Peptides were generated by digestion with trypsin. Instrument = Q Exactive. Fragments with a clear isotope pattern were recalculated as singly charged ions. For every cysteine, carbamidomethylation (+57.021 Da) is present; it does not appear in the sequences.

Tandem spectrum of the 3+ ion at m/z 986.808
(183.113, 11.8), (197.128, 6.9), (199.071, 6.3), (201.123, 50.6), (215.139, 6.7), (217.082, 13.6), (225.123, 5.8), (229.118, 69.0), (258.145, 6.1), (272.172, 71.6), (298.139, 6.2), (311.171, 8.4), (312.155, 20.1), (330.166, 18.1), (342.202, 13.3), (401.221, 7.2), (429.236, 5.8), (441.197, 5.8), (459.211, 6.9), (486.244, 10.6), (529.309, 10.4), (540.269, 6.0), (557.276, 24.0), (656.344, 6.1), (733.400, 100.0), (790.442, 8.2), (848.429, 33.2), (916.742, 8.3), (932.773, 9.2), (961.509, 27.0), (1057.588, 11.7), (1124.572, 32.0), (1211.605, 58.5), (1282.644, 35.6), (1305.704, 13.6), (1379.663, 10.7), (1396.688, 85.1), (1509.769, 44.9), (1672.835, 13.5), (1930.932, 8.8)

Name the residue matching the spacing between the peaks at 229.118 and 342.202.
The spacing comes out at 113.084. That corresponds to leucine or isoleucine (L/I), residue mass 113.084.

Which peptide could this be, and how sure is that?
VELSEINGDAGSNYINASYIDGFKEPR [99%]

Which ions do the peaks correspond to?
272.17 [y2]; 529.31 [y4]; 733.40 [y6]; 848.43 [y7]; 961.51 [y8]; 1124.57 [y9]; 1211.61 [y10]; 1282.64 [y11]; 1396.69 [y12]; 1509.77 [y13]; 1672.84 [y14]; 1930.93 [y17]; 229.12 [b2]; 342.20 [b3]; 429.24 [b4]; 1379.66 [y12-NH3]; 540.27 [b5-H2O]; 201.12 [a2]; 199.07 [internal-SE-H2O]; 217.08 [internal-SE]; 258.15 [internal-KE]; 312.16 [internal-ELS-H2O]; 330.17 [internal-ELS]; 459.21 [internal-ELSE]

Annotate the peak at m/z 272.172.
That's y2 at m/z 272.172, in other words the last 2 residues (PR), charge 1+.

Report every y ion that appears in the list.
y2, y4, y6, y7, y8, y9, y10, y11, y12, y13, y14 and y17.

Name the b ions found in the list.
b2, b3 and b4.

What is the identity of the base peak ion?
m/z 733.400: y6, the last 6 residues (GFKEPR), charge 1+.